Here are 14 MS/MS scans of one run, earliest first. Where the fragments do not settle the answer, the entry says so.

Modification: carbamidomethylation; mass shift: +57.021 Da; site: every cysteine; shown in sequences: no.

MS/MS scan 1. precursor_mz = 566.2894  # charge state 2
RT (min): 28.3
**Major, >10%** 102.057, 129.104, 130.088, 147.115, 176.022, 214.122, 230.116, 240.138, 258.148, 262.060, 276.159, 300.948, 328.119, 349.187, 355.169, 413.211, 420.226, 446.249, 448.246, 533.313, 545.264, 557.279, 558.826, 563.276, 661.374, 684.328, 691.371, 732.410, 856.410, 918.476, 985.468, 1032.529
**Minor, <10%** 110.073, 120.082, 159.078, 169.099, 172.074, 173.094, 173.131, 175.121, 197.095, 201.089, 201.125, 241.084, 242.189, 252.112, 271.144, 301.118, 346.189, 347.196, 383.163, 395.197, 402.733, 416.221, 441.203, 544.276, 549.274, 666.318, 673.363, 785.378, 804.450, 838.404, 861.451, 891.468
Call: [Gln->pyro-Glu]-QESLKDTAEK, 0.99
Mods: cyclisation to pyroglutamate on the N-terminus
Molecular formula: C47H78N12O20
Bond coverage: 8 of 9
Protein: 3D domain-containing protein (RAK27_02780, A0AAW9JVB1)
Matched peaks:
m/z 102.057: immonium E
m/z 129.104: y1-H2O
m/z 130.088: y1-NH3
m/z 147.115: y1
m/z 173.094: internal-TA
m/z 173.131: internal-SL-CO
m/z 201.089: internal-AE
m/z 201.125: internal-SL
m/z 241.084: b2
m/z 242.189: internal-LK
m/z 258.148: y2-H2O
m/z 276.159: y2
m/z 328.119: b3
m/z 346.189: y6²⁺
m/z 347.196: y3
m/z 402.733: y7²⁺
m/z 413.211: a4
m/z 416.221: internal-KDTA
m/z 441.203: b4
m/z 446.249: y8²⁺
m/z 448.246: y4
m/z 545.264: y5-H2O
m/z 557.279: precursor-H2O²⁺
m/z 563.276: y5
m/z 666.318: b6-H2O
m/z 673.363: y6-H2O
m/z 684.328: b6
m/z 691.371: y6
m/z 785.378: b7
m/z 804.450: y7
m/z 838.404: b8-H2O
m/z 856.410: b8
m/z 985.468: b9

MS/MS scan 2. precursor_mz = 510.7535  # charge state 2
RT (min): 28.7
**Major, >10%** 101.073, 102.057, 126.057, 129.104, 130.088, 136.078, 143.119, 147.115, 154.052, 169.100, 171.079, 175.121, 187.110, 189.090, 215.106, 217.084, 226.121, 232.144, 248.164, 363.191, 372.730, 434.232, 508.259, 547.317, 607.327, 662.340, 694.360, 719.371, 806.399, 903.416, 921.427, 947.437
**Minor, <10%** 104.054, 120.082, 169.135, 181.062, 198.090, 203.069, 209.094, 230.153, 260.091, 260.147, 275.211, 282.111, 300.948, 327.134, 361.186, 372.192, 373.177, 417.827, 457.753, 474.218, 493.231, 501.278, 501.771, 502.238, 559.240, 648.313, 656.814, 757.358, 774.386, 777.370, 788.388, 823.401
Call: VDSGDLADTK, 0.99
Mods: none
Molecular formula: C41H69N11O19
Bond coverage: 9 of 9
Protein: ATP-dependent helicase/nuclease subunit A (addA, A0AAW9JRN0)
Matched peaks:
m/z 129.104: y1-H2O
m/z 130.088: y1-NH3
m/z 147.115: y1
m/z 187.110: a2
m/z 189.090: internal-DT-CO
m/z 203.069: internal-DS
m/z 215.106: b2
m/z 217.084: internal-DT
m/z 230.153: y2-H2O
m/z 248.164: y2
m/z 260.091: internal-DSG
m/z 363.191: y3
m/z 373.177: internal-SGDL
m/z 434.232: y4
m/z 502.238: precursor-NH3²⁺
m/z 547.317: y5
m/z 662.340: y6
m/z 719.371: y7
m/z 788.388: y8-H2O
m/z 806.399: y8
m/z 903.416: y9-H2O
m/z 921.427: y9

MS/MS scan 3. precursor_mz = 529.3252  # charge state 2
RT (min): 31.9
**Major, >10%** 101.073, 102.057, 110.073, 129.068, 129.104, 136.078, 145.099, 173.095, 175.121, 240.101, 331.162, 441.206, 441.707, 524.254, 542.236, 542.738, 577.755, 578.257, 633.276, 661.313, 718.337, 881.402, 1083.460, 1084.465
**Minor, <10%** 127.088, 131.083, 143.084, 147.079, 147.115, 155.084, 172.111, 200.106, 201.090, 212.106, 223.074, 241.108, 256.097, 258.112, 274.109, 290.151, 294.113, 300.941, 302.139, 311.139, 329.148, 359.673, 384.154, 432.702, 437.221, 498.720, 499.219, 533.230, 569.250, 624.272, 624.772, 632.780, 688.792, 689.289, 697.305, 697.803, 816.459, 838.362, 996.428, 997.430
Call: KLAEIVEQK, 0.90
Mods: none
Molecular formula: C47H84N12O15
Bond coverage: 2 of 8
Protein: DNA translocase FtsK (RAK27_14605, A0AAW9JSU8)
Matched peaks:
m/z 147.115: y1
m/z 816.459: y7

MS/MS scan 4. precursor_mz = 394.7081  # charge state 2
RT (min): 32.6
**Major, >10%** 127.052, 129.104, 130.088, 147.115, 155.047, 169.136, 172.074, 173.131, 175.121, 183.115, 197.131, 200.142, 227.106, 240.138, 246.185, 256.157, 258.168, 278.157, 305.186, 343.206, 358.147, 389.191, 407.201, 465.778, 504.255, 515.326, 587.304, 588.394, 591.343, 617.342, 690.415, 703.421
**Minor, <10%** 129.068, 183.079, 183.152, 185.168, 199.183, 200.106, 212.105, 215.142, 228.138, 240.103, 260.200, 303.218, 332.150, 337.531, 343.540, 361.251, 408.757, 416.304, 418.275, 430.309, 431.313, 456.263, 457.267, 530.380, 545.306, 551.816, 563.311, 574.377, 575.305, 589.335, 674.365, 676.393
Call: GNIPEMK, 0.99
Mods: none
Molecular formula: C33H57N9O11S
Bond coverage: 5 of 6
Matched peaks:
m/z 129.104: y1-H2O
m/z 130.088: y1-NH3
m/z 147.115: y1
m/z 155.047: b2-NH3
m/z 172.074: b2
m/z 278.157: y2
m/z 358.147: internal-PEM
m/z 389.191: y3-H2O
m/z 407.201: y3
m/z 504.255: y4
m/z 617.342: y5

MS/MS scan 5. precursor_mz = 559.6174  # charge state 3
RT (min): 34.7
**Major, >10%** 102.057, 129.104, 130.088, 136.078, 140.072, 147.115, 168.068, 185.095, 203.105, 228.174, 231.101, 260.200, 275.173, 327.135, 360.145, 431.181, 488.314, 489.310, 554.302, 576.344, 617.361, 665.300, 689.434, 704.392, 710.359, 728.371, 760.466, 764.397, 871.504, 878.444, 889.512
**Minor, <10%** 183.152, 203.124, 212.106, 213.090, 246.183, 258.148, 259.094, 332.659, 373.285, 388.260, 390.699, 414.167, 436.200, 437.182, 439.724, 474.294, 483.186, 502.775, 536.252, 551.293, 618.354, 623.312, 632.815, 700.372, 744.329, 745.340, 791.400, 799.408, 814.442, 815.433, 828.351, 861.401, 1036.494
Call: KVPNDSSANM[Oxidation]EDILK, 0.99
Mods: oxidation on M10
Molecular formula: C69H117N19O27S
Bond coverage: 10 of 14
Protein: PTS system mannose-specific EIIAB component (RAK27_14615, A0AAW9JTM5)
Matched peaks:
m/z 102.057: immonium E
m/z 129.104: y1-H2O
m/z 130.088: y1-NH3
m/z 147.115: y1
m/z 228.174: b2
m/z 260.200: y2
m/z 327.135: internal-PND
m/z 373.285: y3
m/z 414.167: internal-PNDS
m/z 439.724: y7²⁺
m/z 488.314: y4
m/z 554.302: b5
m/z 617.361: y5
m/z 700.372: a7
m/z 710.359: b7-H2O
m/z 728.371: b7
m/z 764.397: y6
m/z 799.408: b8
m/z 814.442: y7-CH4SO
m/z 878.444: y7
Probable co-eluting peptide: TEEAISTLQK, 2+, precursor 560.30. Ions: b2 231.101, y2 275.173, b3 360.145, y3 388.260, b4 431.181, y4 489.310, y5 576.344, y6 689.434, y7 760.466, y8 889.512

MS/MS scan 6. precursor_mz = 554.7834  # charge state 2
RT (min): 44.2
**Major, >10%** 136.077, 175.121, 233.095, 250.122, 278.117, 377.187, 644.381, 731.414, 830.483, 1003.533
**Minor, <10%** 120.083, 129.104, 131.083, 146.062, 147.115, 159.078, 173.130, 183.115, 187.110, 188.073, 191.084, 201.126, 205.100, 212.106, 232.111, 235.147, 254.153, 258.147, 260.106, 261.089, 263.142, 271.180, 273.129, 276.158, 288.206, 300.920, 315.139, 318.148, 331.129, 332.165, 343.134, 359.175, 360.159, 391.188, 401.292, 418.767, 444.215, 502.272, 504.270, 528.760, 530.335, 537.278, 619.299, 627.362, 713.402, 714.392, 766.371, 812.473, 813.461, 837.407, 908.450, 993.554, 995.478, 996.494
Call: ISAAFDIDEK, 0.90
Mods: none
Molecular formula: C49H77N11O18
Bond coverage: 9 of 9
Protein: Redox-sensing transcriptional repressor Rex (rex, A0AAW9JT97)
Matched peaks:
m/z 120.083: immonium F
m/z 129.104: y1-H2O
m/z 147.115: y1
m/z 173.130: a2
m/z 183.115: b2-H2O
m/z 201.126: b2
m/z 254.153: b3-H2O
m/z 258.147: y2-H2O
m/z 276.158: y2
m/z 391.188: y3
m/z 504.270: y4
m/z 619.299: y5
m/z 766.371: y6
m/z 837.407: y7
m/z 908.450: y8
m/z 995.478: y9
Probable co-eluting peptide: NYVSNELLR, 2+, precursor 554.30. Ions: y1 175.121, b2 278.117, y2 288.206, b3 377.187, y3 401.292, y4 530.335, y5 644.381, y6 731.414, y7 830.483, y8 993.554

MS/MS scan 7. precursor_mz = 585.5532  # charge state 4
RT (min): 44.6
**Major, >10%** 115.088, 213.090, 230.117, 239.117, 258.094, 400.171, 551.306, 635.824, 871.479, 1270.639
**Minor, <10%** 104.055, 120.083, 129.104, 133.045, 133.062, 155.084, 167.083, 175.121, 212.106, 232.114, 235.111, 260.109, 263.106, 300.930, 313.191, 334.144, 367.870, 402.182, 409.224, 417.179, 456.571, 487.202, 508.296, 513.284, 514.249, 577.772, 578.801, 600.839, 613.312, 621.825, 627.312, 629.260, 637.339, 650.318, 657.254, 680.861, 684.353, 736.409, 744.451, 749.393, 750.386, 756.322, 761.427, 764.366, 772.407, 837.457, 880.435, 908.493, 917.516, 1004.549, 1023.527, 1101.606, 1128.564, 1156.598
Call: SSSKPYVMVCVPSGVTEVEKR, 0.90
Mods: only the fixed ones
Molecular formula: C100H167N27O33S2
Bond coverage: 10 of 20
Protein: Cell shape-determining protein MreB (mreB, A0AAW9JX55)
Matched peaks:
m/z 104.055: immonium M
m/z 133.045: immonium C(cam)
m/z 175.121: y1
m/z 367.870: y10³⁺
m/z 551.306: y10²⁺
m/z 600.839: y11²⁺
m/z 650.318: b6
m/z 680.861: y12²⁺
m/z 749.393: b7
m/z 761.427: y6
m/z 880.435: b8
m/z 917.516: y8
m/z 1004.549: y9
m/z 1101.606: y10
Probable co-eluting peptide: FDATVEVAYR, 2+, precursor 585.80. Ions: b2 263.106, b3 334.144, y3 409.224, y4 508.296, y5 637.339, y6 736.409, y7 837.457, y8 908.493, y9 1023.527

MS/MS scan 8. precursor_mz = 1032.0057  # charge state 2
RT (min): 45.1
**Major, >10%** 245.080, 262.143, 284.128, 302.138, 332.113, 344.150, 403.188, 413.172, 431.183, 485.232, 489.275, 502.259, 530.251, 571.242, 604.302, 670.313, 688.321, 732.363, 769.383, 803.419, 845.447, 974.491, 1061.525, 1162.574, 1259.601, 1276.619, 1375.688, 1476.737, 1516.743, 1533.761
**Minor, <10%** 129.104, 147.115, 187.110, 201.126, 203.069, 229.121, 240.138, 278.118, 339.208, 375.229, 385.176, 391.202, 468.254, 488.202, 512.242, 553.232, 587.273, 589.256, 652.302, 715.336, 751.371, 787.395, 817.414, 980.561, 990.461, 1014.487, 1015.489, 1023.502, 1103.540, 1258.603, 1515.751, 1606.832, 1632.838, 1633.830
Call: VSDEVGTVNTSELQDNIDK, 0.99
Mods: none
Molecular formula: C84H139N23O37
Bond coverage: 17 of 18
Protein: CAP-Gly protein (RAK27_13375, A0AAW9K871)
Matched peaks:
m/z 129.104: y1-H2O
m/z 147.115: y1
m/z 187.110: b2
m/z 201.126: internal-TV
m/z 203.069: internal-SD
m/z 229.121: internal-EV
m/z 245.080: internal-DE
m/z 262.143: y2
m/z 284.128: b3-H2O
m/z 302.138: b3
m/z 332.113: internal-SDE
m/z 344.150: internal-DEV
m/z 375.229: y3
m/z 403.188: a4
m/z 413.172: b4-H2O
m/z 431.183: b4
m/z 489.275: y4
m/z 502.259: a5
m/z 512.242: b5-H2O
m/z 530.251: b5
m/z 587.273: b6
m/z 604.302: y5
m/z 670.313: b7-H2O
m/z 688.321: b7
m/z 715.336: y6-NH3
m/z 732.363: y6
m/z 769.383: b8-H2O
m/z 787.395: b8
m/z 845.447: y7
m/z 974.491: y8
m/z 1023.502: precursor-NH3²⁺
m/z 1061.525: y9
m/z 1162.574: y10
m/z 1258.603: y11-H2O
m/z 1259.601: y11-NH3
m/z 1276.619: y11
m/z 1375.688: y12
m/z 1476.737: y13
m/z 1515.751: y14-H2O
m/z 1516.743: y14-NH3
m/z 1533.761: y14
m/z 1632.838: y15
m/z 1633.830: y15 M+1

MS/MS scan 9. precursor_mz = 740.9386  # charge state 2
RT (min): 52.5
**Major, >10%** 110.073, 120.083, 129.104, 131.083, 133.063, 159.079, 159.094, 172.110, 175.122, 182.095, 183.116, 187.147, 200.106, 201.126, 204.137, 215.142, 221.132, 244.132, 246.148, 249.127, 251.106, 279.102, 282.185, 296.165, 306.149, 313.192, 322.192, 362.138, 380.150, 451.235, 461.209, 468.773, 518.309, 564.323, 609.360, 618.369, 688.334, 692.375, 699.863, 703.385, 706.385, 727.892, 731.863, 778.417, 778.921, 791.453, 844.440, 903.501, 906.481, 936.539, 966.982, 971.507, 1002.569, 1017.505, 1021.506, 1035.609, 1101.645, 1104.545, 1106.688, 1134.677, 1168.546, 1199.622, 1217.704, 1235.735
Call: INNRPELVVVTLN, 0.90
Mods: none
Molecular formula: C65H113N19O20
Bond coverage: 5 of 12
Matched peaks:
m/z 133.063: y1
m/z 246.148: y2
m/z 468.773: b8²⁺
m/z 518.309: b9²⁺
m/z 609.360: b11-H2O²⁺
m/z 618.369: b11²⁺
m/z 936.539: b8
m/z 1035.609: b9
m/z 1106.688: a10
m/z 1134.677: b10
m/z 1235.735: b11
Probable co-eluting peptide: QAIM[Oxidation]DDNLLEFR, 2+, precursor 740.87. Ions: y1 175.122, b2 200.106, b3 313.192, y2 322.192, y3 451.235, y4 564.323, y6 791.453, y7 906.481, y8 1021.506, y9 1168.546

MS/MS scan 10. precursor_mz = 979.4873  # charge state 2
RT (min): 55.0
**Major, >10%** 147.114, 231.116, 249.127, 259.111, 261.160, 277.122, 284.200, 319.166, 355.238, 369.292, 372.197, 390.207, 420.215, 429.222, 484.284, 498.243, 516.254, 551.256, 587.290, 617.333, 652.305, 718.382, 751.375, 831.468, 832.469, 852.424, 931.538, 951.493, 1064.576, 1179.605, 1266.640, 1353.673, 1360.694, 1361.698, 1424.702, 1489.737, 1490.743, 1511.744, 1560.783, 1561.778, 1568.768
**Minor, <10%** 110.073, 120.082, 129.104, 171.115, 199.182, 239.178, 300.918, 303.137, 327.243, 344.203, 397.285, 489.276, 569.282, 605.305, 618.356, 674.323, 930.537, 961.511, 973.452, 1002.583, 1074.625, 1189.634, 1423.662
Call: EFIGSASSDLVTVTMTGDK, 0.99
Mods: none
Molecular formula: C83H136N20O32S
Bond coverage: 16 of 18
Protein: Nucleoid-associated protein RAK27_12075 (RAK27_12075, A0AAW9K6Q2)
Matched peaks:
m/z 120.082: immonium F
m/z 129.104: y1-H2O
m/z 147.114: y1
m/z 249.127: a2
m/z 259.111: b2-H2O
m/z 277.122: b2
m/z 319.166: y3
m/z 372.197: b3-H2O
m/z 390.207: b3
m/z 420.215: y4
m/z 429.222: b4-H2O
m/z 516.254: b5-H2O
m/z 551.256: y5
m/z 587.290: b6-H2O
m/z 605.305: b6
m/z 652.305: y6
m/z 674.323: b7-H2O
m/z 751.375: y7
m/z 852.424: y8
m/z 951.493: y9
m/z 1064.576: y10
m/z 1179.605: y11
m/z 1266.640: y12
m/z 1353.673: y13
m/z 1424.702: y14
m/z 1511.744: y15
m/z 1568.768: y16
Probable co-eluting peptide: LGIIAEGDDAAVITGADLNK, 2+, precursor 978.54. Ions: b2 171.115, y2 261.160, b3 284.200, b4 397.285, y4 489.276, y6 617.333, y7 718.382, y8 831.468, y9 930.537

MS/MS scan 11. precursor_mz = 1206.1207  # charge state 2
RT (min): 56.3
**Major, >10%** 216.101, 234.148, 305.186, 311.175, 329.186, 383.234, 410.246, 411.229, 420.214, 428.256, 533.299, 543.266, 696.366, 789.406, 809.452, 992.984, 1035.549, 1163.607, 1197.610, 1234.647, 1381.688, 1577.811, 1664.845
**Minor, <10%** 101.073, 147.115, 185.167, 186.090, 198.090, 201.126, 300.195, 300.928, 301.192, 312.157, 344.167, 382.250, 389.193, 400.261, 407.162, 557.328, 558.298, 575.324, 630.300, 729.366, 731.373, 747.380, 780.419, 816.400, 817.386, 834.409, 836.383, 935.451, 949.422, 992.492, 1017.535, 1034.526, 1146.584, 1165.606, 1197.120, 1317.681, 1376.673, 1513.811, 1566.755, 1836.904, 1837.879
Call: QSLVFGDSPVM[Oxidation]AQPELYIDASK, 0.90
Mods: oxidation on M11
Molecular formula: C107H167N25O36S
Bond coverage: 17 of 21
Protein: NAD(P)H-dependent oxidoreductase (RAK27_02740, A0AAW9JMD9)
Matched peaks:
m/z 101.073: a1
m/z 147.115: y1
m/z 198.090: b2-H2O
m/z 201.126: internal-SL
m/z 216.101: b2
m/z 234.148: y2
m/z 300.195: internal-SLV
m/z 301.192: a3
m/z 305.186: y3
m/z 311.175: b3-H2O
m/z 312.157: b3-NH3
m/z 329.186: b3
m/z 344.167: internal-PVM[Oxidation]
m/z 400.261: a4
m/z 407.162: internal-FGDS
m/z 410.246: b4-H2O
m/z 411.229: b4-NH3
m/z 420.214: y4
m/z 428.256: b4
m/z 533.299: y5
m/z 543.266: internal-PVM[Oxidation]AQ
m/z 558.298: b5-NH3
m/z 575.324: b5
m/z 696.366: y6
m/z 729.366: b7-H2O
m/z 731.373: internal-PELYID
m/z 747.380: b7
m/z 789.406: y14²⁺
m/z 809.452: y7
m/z 816.400: b8-H2O
m/z 817.386: b8-NH3
m/z 834.409: b8
m/z 992.492: y18²⁺
m/z 1017.535: y9-H2O
m/z 1035.549: y9
m/z 1146.584: y10-NH3
m/z 1163.607: y10
m/z 1234.647: y11
m/z 1317.681: y12-CH4SO
m/z 1376.673: b13
m/z 1381.688: y12
m/z 1513.811: y14-CH4SO
m/z 1577.811: y14
m/z 1664.845: y15
m/z 1836.904: y17

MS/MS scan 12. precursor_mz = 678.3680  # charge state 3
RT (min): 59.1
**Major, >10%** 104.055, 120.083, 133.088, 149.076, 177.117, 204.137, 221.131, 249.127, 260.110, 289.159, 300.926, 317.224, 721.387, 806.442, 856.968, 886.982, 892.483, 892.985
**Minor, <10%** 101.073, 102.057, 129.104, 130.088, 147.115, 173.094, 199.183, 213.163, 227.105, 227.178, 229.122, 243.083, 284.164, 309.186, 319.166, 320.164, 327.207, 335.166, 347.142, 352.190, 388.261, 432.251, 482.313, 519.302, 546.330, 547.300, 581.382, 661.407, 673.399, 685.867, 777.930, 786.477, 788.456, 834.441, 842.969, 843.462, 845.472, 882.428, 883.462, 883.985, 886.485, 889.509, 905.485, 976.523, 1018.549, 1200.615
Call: LLDKAEMLDAM[Oxidation]IQIIGDK, 0.45 or LLDKAEM[Oxidation]LDAMIQIIGDK, 0.40
Protein: Transcriptional regulator CtsR (RAK27_12120, A0AAW9JRM4)
Matched peaks for the leading candidate:
m/z 101.073: immonium Q
m/z 102.057: immonium E
m/z 104.055: immonium M
m/z 129.104: y1-H2O
m/z 130.088: y1-NH3
m/z 147.115: y1
m/z 199.183: a2
m/z 227.178: b2
m/z 319.166: y3
m/z 432.251: y4
m/z 673.399: y6
m/z 786.477: y7
m/z 886.485: b16²⁺
m/z 886.982: b16²⁺ M+1

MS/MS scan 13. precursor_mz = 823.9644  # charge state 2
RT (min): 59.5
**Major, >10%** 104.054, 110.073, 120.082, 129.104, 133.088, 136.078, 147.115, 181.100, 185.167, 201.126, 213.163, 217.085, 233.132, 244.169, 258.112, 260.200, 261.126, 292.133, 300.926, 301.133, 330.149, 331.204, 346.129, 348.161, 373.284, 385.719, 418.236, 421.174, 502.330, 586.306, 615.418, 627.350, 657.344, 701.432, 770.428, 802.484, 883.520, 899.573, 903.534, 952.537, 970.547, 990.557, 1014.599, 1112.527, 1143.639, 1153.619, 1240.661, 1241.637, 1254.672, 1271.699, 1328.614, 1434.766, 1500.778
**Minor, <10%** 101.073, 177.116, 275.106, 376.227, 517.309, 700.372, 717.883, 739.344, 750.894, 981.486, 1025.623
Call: LVYQEDGNLIELLK, 0.99
Mods: none
Molecular formula: C75H123N17O24
Bond coverage: 10 of 13
Protein: CDP-glycerol glycerophosphotransferase family protein (RAK27_01415, A0AAW9JLN7)
Matched peaks:
m/z 101.073: immonium Q
m/z 129.104: y1-H2O
m/z 136.078: immonium Y
m/z 147.115: y1
m/z 185.167: a2
m/z 213.163: b2
m/z 260.200: y2
m/z 373.284: y3
m/z 376.227: b3
m/z 421.174: internal-YQE
m/z 502.330: y4
m/z 615.418: y5
m/z 627.350: y11-H2O²⁺
m/z 717.883: y12²⁺
m/z 899.573: y8
m/z 1014.599: y9
m/z 1143.639: y10
m/z 1254.672: y11-NH3
m/z 1271.699: y11
m/z 1434.766: y12

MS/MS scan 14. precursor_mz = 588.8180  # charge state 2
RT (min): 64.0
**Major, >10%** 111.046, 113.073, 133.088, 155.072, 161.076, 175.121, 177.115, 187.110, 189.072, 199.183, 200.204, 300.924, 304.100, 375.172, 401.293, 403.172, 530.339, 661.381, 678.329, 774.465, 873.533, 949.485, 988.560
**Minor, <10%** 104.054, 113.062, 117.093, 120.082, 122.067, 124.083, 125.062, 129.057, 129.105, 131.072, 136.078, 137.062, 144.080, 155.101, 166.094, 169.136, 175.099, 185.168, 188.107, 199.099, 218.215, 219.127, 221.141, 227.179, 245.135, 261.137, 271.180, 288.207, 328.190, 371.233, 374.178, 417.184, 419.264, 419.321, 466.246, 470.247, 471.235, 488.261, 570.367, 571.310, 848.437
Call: GMDVLMELIR, 0.99
Mods: none
Molecular formula: C50H89N13O15S2
Bond coverage: 8 of 9
Protein: Valine--tRNA ligase (valS, A0AAW9KDL0)
Matched peaks:
m/z 104.054: immonium M
m/z 161.076: a2
m/z 175.121: y1
m/z 189.072: b2
m/z 199.183: internal-LI-CO
m/z 227.179: internal-LI
m/z 245.135: internal-LM
m/z 271.180: y2-NH3
m/z 288.207: y2
m/z 304.100: b3
m/z 328.190: internal-DVL
m/z 374.178: internal-LME
m/z 401.293: y3
m/z 403.172: b4
m/z 530.339: y4
m/z 661.381: y5
m/z 774.465: y6
m/z 873.533: y7
m/z 988.560: y8

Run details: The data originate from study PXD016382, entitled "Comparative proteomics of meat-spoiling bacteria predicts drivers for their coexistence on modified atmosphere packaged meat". Recorded for this sample: material: bacterial cells; medium: meat simulation medium; time: exponential growth phase. Enzymatic digestion was performed using trypsin. Which instrument and fragmentation? Q Exactive HF-X and HCD.